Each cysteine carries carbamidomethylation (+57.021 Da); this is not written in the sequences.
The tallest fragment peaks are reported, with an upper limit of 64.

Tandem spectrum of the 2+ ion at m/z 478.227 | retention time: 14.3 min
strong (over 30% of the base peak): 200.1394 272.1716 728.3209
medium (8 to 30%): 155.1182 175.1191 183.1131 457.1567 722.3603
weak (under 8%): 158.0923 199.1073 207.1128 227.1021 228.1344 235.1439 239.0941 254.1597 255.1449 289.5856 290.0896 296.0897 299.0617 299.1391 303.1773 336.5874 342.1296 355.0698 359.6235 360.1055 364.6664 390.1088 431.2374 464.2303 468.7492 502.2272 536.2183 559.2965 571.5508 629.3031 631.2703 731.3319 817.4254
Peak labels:
y1 +R	175.1191
y2 +P	272.1716
y4 +DD	502.2272
y5 +E	631.2703
y6 +P	728.3209
y6^2	364.6664
b2 +NI	228.1344
y1-NH3	158.0923
y2-H2O	254.1597
y2-NH3	255.1449
a2	200.1394
int(PE-CO)	199.1073
int(PE)	227.1021
int(PED)	342.1296
int(EDD)	360.1055
int(PEDD)	457.1567
Proposed peptides: {"NIPEDDPR": "almost certain, 99%"}
PTMs: none | Elemental formula: C39H62N12O16 | Monoisotopic mass: 954.4407 Da | Share of listed intensity explained: 76% | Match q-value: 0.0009 | Neutral mass: 954.439 Da | Residues the ladder does not order: N1-I2

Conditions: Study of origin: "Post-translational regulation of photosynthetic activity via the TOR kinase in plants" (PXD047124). Biological source: Nicotiana benthamiana. Conditions of this sample: material: leaf; treatment: biotin labelling; time: 30 min; extract: streptavidin enrichment of biotinylated proteins. The proteins underwent trypsin digestion. Acquisition: HCD on Q Exactive.